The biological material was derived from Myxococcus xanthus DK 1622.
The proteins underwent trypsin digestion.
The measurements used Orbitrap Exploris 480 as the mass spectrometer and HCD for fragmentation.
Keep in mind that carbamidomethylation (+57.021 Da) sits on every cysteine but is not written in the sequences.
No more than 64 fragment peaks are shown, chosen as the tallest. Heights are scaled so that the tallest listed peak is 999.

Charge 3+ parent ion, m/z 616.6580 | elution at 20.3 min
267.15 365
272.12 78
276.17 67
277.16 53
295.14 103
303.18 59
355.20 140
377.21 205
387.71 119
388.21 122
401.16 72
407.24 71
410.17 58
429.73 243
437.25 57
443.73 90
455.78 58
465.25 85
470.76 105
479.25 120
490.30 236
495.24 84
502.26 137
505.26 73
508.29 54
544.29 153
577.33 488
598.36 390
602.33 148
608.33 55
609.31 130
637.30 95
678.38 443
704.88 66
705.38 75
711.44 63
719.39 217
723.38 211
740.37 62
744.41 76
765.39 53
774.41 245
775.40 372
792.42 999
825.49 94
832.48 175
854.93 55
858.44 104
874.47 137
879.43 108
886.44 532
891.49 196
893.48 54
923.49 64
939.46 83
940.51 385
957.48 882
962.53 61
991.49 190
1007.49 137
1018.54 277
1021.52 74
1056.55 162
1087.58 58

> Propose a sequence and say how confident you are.
GVLHTTGGYAVNTSLTTR (almost certain)

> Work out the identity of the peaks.
y2 +TR at 276.17, y3 +T at 377.21, y4 +L at 490.30, y5 +S at 577.33, y6 +T at 678.38, y7 +N at 792.42, y8 +V at 891.49, y9 +A at 962.53, b4 at 407.24, b5 +T at 508.29, b8 +TGG at 723.38, b9 +Y at 886.44, b9^2 at 443.73, b10 +A at 957.48, b10^2 at 479.25, b11 +V at 1056.55, y7-18 at 774.41, y7-17 at 775.40, y7-18^2 at 387.71, y8-17 at 874.47, y8-18^2 at 437.25, b10-18 at 939.46, a9 at 858.44